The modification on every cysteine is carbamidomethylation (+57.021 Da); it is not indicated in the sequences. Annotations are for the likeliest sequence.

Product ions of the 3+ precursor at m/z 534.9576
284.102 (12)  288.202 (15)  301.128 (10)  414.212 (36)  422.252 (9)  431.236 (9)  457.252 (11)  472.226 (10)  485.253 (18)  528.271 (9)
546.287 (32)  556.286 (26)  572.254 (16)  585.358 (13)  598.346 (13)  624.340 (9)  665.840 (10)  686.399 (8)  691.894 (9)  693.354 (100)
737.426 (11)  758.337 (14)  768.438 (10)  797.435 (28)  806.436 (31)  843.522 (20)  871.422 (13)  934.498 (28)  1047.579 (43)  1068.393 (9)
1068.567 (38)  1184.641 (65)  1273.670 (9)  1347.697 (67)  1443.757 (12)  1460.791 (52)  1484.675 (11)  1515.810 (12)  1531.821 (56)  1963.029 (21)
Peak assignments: 288.202: y2, 301.128: internal YH, 414.212: internal IYH, 485.253: internal AIYH, 528.271: y4-H2O, 546.287: y4, 556.286: b5, 665.840: y10-NH3 2+, 693.354: y5, 797.435: b7, 806.436: y6, 934.498: y7, 1047.579: y8, 1184.641: y9, 1347.697: y10, 1443.757: y11-NH3, 1460.791: y11, 1531.821: y12
Match: AAIYHLQLFEELR - 0.99
PTMs: none | Formula: C75H115N19O20 | Calculated monoisotopic mass: 1601.8566 Da | Backbone bonds with an ion: 10 of 12 | Protein's organism: Mus musculus | Observed mass: 1601.851 Da

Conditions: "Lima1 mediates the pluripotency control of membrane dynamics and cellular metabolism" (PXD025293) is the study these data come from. The biological material was derived from Mus musculus. Recorded for this sample: treatment: proximity-dependent biotinylation of Lima1 interactors; extract: anti-biotin antibody enrichment of biotinylated peptides. Enzyme used for proteolysis: trypsin. Spectrometer: timsTOF Pro. Multiply charged fragments may be listed at their singly charged m/z, since the data were charge-deconvoluted.